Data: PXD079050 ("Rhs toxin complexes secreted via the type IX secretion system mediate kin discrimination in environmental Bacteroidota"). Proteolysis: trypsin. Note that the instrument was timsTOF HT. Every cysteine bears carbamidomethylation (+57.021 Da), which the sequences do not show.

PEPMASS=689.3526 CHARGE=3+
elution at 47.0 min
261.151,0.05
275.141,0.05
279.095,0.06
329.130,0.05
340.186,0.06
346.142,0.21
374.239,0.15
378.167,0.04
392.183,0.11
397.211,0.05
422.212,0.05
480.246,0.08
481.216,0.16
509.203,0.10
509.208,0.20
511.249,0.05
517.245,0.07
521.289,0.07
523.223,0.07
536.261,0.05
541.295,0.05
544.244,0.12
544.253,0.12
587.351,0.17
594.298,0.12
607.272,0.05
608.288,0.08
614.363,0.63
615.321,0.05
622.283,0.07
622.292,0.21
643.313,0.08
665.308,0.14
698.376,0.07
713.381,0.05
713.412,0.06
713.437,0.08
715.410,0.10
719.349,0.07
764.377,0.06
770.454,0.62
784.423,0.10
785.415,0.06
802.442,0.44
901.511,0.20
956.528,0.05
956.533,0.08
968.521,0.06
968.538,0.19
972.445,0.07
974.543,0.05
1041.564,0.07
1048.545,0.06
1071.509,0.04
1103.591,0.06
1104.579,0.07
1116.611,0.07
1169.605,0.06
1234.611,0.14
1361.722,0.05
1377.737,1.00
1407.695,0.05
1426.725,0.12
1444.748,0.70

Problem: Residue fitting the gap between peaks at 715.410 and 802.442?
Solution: The interval measures 87.032 and matches serine (S), residue mass 87.032.

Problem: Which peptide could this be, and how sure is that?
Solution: MVN[+0.9840]YIPIEGM[+15.9949]VSQNVLNK 95%

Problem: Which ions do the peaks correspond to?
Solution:
340.186  int(PIE)
346.142  b3
374.239  y3
378.167  int(VN[+0.9840]Y)
392.183  int(N[+0.9840]YI)
397.211  int(PIEG)
481.216  a4
509.208  b4
544.244  int(PIEGM[+15.9949])
587.351  y5
594.298  a5
622.292  b5
643.313  int(PIEGM[+15.9949]V)
715.410  y6
719.349  b6
785.415  y7-NH3
802.442  y7
901.511  y8
1041.564  y10-CH4SO
1048.545  y9
1234.611  y11
1426.725  y13-H2O
1444.748  y13